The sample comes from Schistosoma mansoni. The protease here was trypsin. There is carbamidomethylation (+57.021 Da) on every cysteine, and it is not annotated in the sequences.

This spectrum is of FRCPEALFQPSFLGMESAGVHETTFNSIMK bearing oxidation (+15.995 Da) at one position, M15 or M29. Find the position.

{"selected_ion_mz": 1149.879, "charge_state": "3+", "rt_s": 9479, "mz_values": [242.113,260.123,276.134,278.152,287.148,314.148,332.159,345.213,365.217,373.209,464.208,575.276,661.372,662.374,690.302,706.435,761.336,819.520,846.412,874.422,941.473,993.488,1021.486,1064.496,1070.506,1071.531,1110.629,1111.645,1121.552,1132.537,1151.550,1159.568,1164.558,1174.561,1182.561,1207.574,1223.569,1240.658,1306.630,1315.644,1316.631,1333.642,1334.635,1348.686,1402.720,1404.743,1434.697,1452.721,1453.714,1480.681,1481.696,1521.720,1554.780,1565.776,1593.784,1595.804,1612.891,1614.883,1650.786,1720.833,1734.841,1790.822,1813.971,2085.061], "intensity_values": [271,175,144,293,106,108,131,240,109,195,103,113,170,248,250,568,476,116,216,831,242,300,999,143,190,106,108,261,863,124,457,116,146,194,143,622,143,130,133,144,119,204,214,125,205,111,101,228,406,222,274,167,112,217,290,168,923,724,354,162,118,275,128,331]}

Localized to M15: FRCPEALFQPSFLGM[+15.9949]ESAGVHETTFNSIMK. For y2 at 278.152, y8 at 941.473 and y10 at 1207.574, M15 gives a match and placement on M29 gives none.

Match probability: 0.99
Annotation: y2 278.15, b2-NH3 287.15, PSF-H2O internal 314.15, PSF internal 332.16, b3 464.21, b9++ 575.28, b5 690.30, b6 761.34, b7 874.42, y8 941.47, a8 993.49, b8 1021.49, y9 1070.51, b9-NH3 1132.54, y10 1207.57, y11 1306.63, b11 1333.64, b11 iso1 1334.64, y13 1434.70, b12 1480.68, b12 iso1 1481.70, y14 1521.72, a13 1565.78, b13 1593.78, b14 1650.79, y17-CH4SO 1790.82